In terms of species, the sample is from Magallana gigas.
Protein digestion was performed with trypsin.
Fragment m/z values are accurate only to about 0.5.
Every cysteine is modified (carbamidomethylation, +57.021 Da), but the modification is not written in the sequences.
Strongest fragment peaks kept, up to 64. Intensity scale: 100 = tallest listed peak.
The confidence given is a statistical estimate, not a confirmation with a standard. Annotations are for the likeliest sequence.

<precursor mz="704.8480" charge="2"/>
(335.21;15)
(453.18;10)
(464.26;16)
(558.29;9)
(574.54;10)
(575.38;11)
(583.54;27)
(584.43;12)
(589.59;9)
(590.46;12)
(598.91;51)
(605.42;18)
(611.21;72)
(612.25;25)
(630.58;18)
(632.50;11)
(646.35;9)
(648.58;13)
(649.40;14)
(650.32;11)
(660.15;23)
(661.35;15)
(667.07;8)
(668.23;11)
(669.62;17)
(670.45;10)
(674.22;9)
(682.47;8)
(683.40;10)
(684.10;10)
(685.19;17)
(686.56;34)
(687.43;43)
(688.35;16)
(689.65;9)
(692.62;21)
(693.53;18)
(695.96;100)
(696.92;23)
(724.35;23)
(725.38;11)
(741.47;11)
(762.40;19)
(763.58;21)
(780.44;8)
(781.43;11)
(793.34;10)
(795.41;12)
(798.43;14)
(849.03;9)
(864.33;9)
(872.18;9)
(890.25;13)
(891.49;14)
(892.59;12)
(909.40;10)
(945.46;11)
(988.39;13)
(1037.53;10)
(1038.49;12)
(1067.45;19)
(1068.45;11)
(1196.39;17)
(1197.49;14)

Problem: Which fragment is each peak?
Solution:
- y2 +CR, 335.21
- y3 +E, 464.26
- y4 +F, 611.21
- y5 +I, 724.35
- y6 +A, 795.41
- y7 +N, 909.40
- y9 +GT, 1067.45
- y10 +E, 1196.39
- y10++, 598.91
- y11++ +V, 648.58
- b7, 685.19
- b8 +I, 798.43
- b9 +F, 945.46
- b7-NH3, 668.23
- b8-H2O, 780.44
- b8-NH3, 781.43
- parent-H2O++, 695.96
- y4 M+1, 612.25
- y5 M+1, 725.38
- y9 M+1, 1068.45
- y10 M+1, 1197.49

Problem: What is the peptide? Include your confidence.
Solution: LVEGTNAIFECR
Match probability: 99%

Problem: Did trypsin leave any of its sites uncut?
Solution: No.

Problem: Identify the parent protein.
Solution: Titin (CGI_10016808, K1R2G8), residues 3426 to 3437; it is shared, with other genes numbering 3.

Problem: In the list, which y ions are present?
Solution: y2, y3, y4, y5, y6, y7, y9, y10 and y11.